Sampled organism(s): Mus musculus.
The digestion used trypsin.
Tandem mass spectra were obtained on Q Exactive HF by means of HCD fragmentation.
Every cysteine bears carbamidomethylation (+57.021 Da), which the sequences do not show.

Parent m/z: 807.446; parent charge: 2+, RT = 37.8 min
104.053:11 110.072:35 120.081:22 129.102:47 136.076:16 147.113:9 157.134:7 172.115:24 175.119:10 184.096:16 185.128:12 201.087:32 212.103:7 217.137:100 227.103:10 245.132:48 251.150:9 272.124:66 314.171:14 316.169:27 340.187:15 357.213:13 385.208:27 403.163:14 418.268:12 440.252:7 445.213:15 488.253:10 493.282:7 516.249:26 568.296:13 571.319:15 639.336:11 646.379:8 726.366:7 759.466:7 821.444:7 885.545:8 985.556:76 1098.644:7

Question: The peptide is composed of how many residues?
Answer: It contains 14 residues.

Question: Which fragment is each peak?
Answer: 147.113: y1 +K, 418.268: y4 +ASI, 646.379: y5 +K(+100.02), 759.466: y6 +L, 985.556: y8 +PE, 493.282: y8^2+, 1098.644: y9 +I, 245.132: b2 +MI, 316.169: b3 +A, 445.213: b4 +E, 516.249: b5 +A, 129.102: y1-H2O, 217.137: a2, 488.253: a5, 157.134: internal IA-CO, 185.128: internal IA, 201.087: internal AE, 227.103: internal PE, 272.124: internal AEA, 314.171: internal IAE, 340.187: internal IPE, 385.208: internal IAEA, 568.296: internal PELK(+100.02), 639.336: internal PELK(+100.02)A, 726.366: internal PELK(+100.02)AS, 104.053: imm(M)

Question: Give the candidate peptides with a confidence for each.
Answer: MIAEAIPELK(+100.02)ASIK (near certain, 99%)

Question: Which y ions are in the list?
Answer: y1, y4, y5, y6, y8 and y9.

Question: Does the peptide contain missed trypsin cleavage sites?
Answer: No.

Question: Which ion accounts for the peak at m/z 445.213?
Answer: m/z 445.213 is identified as b4, representing the first 4 residues (MIAE), charge 1+.

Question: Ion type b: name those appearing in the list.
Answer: b2, b3, b4 and b5.